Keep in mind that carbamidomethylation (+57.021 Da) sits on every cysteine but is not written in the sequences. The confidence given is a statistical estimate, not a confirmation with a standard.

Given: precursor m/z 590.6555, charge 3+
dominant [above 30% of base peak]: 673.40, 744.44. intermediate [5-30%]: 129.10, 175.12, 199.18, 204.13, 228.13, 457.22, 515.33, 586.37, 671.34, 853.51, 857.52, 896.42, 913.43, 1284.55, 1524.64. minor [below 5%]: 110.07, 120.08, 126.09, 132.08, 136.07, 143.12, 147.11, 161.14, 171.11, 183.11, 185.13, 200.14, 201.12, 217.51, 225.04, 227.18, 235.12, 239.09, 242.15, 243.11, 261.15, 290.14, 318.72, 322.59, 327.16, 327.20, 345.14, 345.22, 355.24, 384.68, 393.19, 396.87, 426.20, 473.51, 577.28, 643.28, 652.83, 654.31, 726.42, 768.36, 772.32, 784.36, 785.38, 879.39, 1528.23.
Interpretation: INVNTENQIASAK[Acetyl]AVR
Certainty: 90%
Also possible: none close
Modified residues: acetylation on K13
Formula: C74H128N24O26
Error: +0.9 ppm
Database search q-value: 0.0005
Protein: Fructose-bisphosphate aldolase (fba, P67477)
Protein's organism: Staphylococcus aureus
Order not fixed by the main ion series: I1-N2, N4-E6, A14-V15
Peak annotations: 126.09 (imm K(ac)-NH3), 143.12 (imm K(ac)), 171.11 (internal-AV), 175.12 (y1), 185.13 (internal-IA), 200.14 (a2), 228.13 (b2), 242.15 (internal-QI), 243.11 (internal-NQ), 327.20 (b3), 345.22 (y3), 515.33 (y4), 586.37 (y5), 654.31 (b6-NH3), 671.34 (b6), 673.40 (y6), 726.42 (y7-H2O), 744.44 (y7), 785.38 (b7), 857.52 (y8), 896.42 (b8-NH3), 913.43 (b8)

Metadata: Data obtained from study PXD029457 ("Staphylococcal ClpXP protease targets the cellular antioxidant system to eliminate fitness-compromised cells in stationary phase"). Source organism: Staphylococcus aureus. The protease here was trypsin. Measured on Orbitrap Fusion Lumos.